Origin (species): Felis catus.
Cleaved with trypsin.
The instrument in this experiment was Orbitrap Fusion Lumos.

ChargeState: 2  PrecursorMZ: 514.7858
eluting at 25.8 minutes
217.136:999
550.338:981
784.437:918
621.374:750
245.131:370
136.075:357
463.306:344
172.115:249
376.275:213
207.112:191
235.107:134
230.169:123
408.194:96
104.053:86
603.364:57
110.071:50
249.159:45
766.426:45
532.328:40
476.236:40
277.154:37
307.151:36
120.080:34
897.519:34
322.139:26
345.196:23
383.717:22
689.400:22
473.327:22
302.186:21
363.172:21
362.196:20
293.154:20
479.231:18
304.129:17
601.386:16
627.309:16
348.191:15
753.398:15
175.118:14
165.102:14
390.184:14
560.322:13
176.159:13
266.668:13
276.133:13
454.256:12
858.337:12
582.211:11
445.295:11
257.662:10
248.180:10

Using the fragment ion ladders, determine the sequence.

Precursor neutral mass is 1027.557 Da (m/z 514.7858, charge state 2+).

Take water plus a proton (19.018) as the start and read the y series from the C-terminus:
y1 376.275: +357.257 = K(+229.16)
y2 463.306: +87.031 = S
y3 550.338: +87.032 = S
y4 621.374: +71.036 = A
y5 784.437: +163.063 = Y
y6 897.519: +113.082 = L/I
The whole peptide (MH+) lies 131.05 above the last y ion, matching M

b series read N-terminus first; origin at a proton (1.007):
b2 245.131: +244.124 = possibly F + P, or L/I + M (order not shown)
b3 408.194: +163.063 = Y
b4 479.231: +71.037 = A
From the last b ion up to MH+ less water: 531.32 = residues left unassigned

The spectrum matches MIYASSK[TMT6plex], whose calculated mass is 1027.558 Da. The mass differences alone cannot distinguish L from I.

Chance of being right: 0.99
Annotated peaks: y1+ +K[TMT6plex] 376.275 | y2+ +S 463.306 | y3+ +S 550.338 | y4+ +A 621.374 | y5+ +Y 784.437 | y6+ +I 897.519 | b2+ +MI 245.131 | b3+ +Y 408.194 | b4+ +A 479.231 | y2-H2O+ 445.295 | y3-H2O+ 532.328 | y4-H2O+ 603.364 | y4-H2O++ 302.186 | y5-H2O+ 766.426 | y5-H2O++ 383.717 | b3-H2O+ 390.184 | a2+ 217.136 | int YA-CO 207.112 | int YA 235.107 | int IY-CO 249.159 | int IY 277.154 | int YAS-H2O 304.129 | int YAS 322.139 | int IYA 348.191 | immonium M 104.053 | immonium Y 136.075 | intact tag 230.169